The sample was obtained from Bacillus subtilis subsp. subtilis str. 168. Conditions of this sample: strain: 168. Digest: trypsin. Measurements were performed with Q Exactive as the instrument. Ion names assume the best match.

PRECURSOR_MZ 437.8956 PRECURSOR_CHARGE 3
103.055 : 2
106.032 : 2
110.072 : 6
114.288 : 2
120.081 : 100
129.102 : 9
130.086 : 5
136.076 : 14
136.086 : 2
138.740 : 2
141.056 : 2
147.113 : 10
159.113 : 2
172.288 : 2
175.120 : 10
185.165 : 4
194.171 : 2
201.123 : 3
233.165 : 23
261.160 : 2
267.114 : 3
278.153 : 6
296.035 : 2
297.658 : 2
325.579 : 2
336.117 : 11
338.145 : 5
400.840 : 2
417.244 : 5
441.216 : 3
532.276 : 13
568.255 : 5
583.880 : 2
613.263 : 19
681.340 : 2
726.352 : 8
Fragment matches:
532.276: y4
175.120: y1
110.072: imm H
338.145: b3
568.255: b5
417.244: y3
681.340: b6
Proposed peptides:
- AEHVMLVDLER [0.99]
Elemental formula: C56H94N16O18S
Intensity explained: 16%
Bond coverage: 6 of 10
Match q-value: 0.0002
Source protein: Aminodeoxychorismate synthase component 1 (pabB, P28820)
Location: 310-320
Order not shown by the fragments: A1-H3, V4-M5, L9-E10